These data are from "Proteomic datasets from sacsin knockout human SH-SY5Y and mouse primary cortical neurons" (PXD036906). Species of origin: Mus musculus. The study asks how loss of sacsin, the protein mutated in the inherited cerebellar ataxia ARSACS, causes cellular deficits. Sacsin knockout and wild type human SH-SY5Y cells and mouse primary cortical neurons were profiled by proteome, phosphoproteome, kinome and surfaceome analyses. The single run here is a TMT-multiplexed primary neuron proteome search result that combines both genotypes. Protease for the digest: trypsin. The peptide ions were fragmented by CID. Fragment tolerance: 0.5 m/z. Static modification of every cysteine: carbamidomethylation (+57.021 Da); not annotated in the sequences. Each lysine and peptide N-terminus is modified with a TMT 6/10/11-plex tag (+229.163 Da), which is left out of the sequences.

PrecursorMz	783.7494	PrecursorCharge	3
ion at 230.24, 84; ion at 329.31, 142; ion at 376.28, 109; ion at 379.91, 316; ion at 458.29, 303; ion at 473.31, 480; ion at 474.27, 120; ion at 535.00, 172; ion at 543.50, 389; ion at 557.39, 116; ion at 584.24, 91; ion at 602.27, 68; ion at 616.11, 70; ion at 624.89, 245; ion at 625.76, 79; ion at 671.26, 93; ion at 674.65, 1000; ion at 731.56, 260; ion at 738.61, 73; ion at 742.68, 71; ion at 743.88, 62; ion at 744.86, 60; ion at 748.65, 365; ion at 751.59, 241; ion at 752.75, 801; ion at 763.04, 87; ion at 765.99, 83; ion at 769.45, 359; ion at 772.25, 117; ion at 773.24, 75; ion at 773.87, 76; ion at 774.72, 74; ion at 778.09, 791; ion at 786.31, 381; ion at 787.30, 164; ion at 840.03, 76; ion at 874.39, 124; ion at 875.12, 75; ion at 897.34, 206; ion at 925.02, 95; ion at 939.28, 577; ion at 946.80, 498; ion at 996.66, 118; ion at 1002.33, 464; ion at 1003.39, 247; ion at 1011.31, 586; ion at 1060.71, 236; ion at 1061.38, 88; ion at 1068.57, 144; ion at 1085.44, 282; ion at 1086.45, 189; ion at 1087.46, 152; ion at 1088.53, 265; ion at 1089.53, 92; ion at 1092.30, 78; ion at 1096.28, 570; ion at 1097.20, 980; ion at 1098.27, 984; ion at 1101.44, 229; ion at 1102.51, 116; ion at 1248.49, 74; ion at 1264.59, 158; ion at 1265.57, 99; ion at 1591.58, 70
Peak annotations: y1 at 376.28 | y2 at 473.31 | y3 at 602.27 | y4^2 at 379.91 | y7 at 1085.44 | y7^2 at 543.50 | y8 at 1248.49 | y8^2 at 624.89 | y10^2 at 738.61 | y12^2 at 840.03 | y13^2 at 897.34 | y14^2 at 946.80 | y15^2 at 1011.31 | b1 at 329.31 | b2 at 458.29 | b3 at 557.39 | b4 at 671.26 | b5 at 786.31 | b7 at 1002.33 | b8 at 1101.44 | b9 at 1264.59 | b12 at 1591.58 | b13^2 at 874.39 | b14^2 at 939.28 | y3-H2O at 584.24 | y7-NH3 at 1068.57 | y9^2 or y15^3 at 674.65 | p-H2O^3 at 778.09 | y2 iso1 at 474.27 | b5 iso1 at 787.30 | b7 iso1 at 1003.39 | y7 iso1 at 1086.45 | b8 iso1 at 1102.51 | b9 iso1 at 1265.57
Rank 1: VEVNDSEVYPTEREPK
Chance of being right: 99%
Mods: only the fixed ones | Formula: C97[13C]8H167N23[15N]2O35 | Monoisotopic mass: 2348.2266 Da | Matched intensity: 57% | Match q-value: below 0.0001 | From protein: Rho guanine nucleotide exchange factor 11 (Arhgef11, Q68FM7) | Location: 1142-1157 | Species: Mus musculus | Order not fixed by the main ion series: P10-E12